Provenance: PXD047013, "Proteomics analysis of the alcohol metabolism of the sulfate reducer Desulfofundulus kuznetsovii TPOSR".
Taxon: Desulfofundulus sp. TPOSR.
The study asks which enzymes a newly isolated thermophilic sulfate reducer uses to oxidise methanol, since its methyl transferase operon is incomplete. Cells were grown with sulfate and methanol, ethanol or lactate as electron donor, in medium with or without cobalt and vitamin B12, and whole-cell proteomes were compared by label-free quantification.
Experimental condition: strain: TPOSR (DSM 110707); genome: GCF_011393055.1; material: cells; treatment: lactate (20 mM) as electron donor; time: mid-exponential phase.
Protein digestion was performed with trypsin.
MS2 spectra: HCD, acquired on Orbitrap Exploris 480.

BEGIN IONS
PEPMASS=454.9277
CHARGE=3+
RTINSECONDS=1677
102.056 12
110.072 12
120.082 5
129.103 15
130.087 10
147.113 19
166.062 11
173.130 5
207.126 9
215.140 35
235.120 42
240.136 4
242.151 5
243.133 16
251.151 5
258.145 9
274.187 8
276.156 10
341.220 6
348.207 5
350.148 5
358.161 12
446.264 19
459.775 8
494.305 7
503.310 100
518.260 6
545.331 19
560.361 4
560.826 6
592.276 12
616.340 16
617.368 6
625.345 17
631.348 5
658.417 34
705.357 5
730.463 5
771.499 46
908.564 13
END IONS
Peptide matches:
* LEDPHLLVGLEK | 99%
Mods: none
Elemental formula: C62H103N15O19
Mass error: +4.3 ppm
Matched intensity: 87%
Bonds covered: 10 of 11
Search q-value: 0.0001
Protein: Selenide, water dikinase (selD, A0A1M6A934)
Position in protein: 16-27
Measured neutral mass: 1361.761 Da
Stretches of unproven order: G9-L10
Peak identities: [(102.056, "imm. E"), (110.072, "imm. H"), (129.103, "y1-H2O"), (130.087, "y1-NH3"), (147.113, "y1"), (207.126, "int PH-CO"), (215.140, "a2"), (235.120, "int PH"), (243.133, "b2"), (251.151, "int HL"), (258.145, "y2-H2O"), (276.156, "y2"), (348.207, "int PHL"), (350.148, "int DPH"), (358.161, "b3"), (446.264, "y4"), (494.305, "y9-H2O 2+"), (503.310, "y9 2+"), (545.331, "y5"), (560.361, "int PHLLV"), (560.826, "y10 2+"), (592.276, "b5"), (616.340, "y11-H2O 2+"), (625.345, "y11 2+"), (658.417, "y6"), (705.357, "b6"), (771.499, "y7"), (908.564, "y8")]